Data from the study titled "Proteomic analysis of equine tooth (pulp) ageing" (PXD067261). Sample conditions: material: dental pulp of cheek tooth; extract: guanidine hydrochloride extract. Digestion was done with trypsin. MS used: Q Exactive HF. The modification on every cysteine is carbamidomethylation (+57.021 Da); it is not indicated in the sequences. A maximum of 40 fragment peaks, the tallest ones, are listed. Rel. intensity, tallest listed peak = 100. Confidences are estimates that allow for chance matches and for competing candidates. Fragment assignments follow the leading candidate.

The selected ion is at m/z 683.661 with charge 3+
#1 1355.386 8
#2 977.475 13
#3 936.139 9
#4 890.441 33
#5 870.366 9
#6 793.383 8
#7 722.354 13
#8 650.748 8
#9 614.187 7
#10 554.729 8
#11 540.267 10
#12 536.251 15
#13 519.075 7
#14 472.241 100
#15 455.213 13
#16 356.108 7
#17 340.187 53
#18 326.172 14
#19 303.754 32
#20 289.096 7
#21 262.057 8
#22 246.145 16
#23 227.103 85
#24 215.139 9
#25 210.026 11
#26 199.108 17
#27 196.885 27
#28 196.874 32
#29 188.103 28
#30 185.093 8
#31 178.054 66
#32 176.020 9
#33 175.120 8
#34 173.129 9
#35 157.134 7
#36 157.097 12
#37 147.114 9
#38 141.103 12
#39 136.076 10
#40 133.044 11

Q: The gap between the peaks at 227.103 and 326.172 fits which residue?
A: Measured gap 99.069 versus residue mass 99.068: a match to valine (V).

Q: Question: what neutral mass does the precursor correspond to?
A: The expression (m/z − 1.00728) × 3 evaluates to 2047.961 Da.

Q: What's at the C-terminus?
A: Lysine, written K.

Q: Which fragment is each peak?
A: 147.114 is y1 | 536.251 is y4 | 722.354 is y6 | 793.383 is y7 | 890.441 is y8 | 977.475 is y9 | 227.103 is b2 | 326.172 is b3 | 540.267 is b5 | 870.366 is b8-H2O | 199.108 is a2 | 133.044 is imm. C(cam)

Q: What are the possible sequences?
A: PEVVDTCSLASPASVCQTK
Estimated probability: 0.99